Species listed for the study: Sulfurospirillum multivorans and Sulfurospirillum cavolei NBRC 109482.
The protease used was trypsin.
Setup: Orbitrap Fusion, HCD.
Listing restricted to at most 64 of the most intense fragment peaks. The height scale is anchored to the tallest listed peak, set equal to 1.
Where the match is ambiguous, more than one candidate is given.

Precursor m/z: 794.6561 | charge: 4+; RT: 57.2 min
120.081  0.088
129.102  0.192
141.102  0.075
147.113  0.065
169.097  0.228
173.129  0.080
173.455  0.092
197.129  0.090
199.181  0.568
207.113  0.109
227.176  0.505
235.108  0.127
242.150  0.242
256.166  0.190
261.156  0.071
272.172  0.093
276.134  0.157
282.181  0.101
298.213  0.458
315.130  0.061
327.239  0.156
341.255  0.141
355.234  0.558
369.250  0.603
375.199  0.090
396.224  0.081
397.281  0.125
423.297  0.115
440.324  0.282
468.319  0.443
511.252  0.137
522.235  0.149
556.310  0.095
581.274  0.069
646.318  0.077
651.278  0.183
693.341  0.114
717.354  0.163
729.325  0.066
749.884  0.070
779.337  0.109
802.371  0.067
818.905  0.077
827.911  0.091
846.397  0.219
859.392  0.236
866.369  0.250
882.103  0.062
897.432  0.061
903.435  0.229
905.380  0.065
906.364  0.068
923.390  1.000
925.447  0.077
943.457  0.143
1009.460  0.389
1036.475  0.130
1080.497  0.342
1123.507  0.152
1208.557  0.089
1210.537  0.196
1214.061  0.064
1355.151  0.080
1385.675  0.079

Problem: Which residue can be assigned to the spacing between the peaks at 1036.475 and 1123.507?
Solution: Peak-to-peak difference 87.032; matches serine (S), residue mass 87.032.

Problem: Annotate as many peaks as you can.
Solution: {"129.102": "y1-H2O", "141.102": "internal PA-CO", "147.113": "y1", "169.097": "internal PA", "197.129": "internal VP", "199.181": "a2", "227.176": "b2", "242.150": "internal QI", "256.166": "internal LAA", "261.156": "y2", "282.181": "internal PAI", "298.213": "b3", "315.130": "internal GEQ", "341.255": "a4", "355.234": "internal LAAV", "369.250": "b4", "375.199": "y3", "396.224": "internal PAIN", "440.324": "a5", "468.319": "b5", "511.252": "internal PAIND", "522.235": "y4", "651.278": "y5", "779.337": "y6", "802.371": "y7-CH4SO", "859.392": "y8-CH4SO", "866.369": "y7", "903.435": "y25 3+", "905.380": "y8-H2O", "906.364": "y8-NH3", "923.390": "y8", "1036.475": "y9", "1123.507": "y10", "1210.537": "y11", "1214.061": "y22 2+"}

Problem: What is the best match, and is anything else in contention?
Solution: LLAAVPAINDM[+15.9949]ATIKGEQISSIGSQEM[+15.9949]NNK - high
Likely also present: SFFQAYEAEVNER/2 at m/z 795.37, with b2 235.108, b5 581.274, y5 646.318, y6 717.354, y7 846.397, y8 1009.460, y9 1080.497, y10 1208.557